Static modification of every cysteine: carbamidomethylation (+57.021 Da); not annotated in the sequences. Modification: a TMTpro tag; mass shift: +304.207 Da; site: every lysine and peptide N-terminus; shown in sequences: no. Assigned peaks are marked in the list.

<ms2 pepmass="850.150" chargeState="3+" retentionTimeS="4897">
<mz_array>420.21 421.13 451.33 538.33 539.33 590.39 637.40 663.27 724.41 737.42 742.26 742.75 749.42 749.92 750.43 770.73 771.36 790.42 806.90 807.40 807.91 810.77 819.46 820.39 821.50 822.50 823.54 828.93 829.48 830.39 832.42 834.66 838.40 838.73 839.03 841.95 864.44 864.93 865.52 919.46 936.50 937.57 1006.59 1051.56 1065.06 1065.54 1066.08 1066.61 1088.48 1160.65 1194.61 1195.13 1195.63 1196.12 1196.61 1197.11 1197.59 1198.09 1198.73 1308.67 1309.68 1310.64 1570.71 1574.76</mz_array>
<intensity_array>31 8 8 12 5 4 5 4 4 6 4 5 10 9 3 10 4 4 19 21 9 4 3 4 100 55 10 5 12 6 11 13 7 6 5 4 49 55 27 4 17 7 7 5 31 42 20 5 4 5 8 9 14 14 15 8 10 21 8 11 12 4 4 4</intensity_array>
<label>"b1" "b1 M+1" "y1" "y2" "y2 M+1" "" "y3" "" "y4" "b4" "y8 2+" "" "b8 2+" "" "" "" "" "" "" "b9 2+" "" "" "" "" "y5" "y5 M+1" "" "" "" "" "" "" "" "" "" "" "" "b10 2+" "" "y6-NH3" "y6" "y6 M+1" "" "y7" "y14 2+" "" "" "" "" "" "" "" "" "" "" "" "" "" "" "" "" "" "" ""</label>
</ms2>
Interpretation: N(deam)GFIQSLKDDPSVSK 98%
Modified residues: deamidation on N1 | Bond coverage: 10 of 14 | Protein: Immunoglobulin G-binding protein A (spa, P38507)

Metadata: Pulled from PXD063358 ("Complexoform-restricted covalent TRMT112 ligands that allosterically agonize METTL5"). Source species: Homo sapiens. The peptides come from proteins digested with trypsin. MS/MS fragmentation: CID. Expect fragment mass errors of up to 0.5 m/z.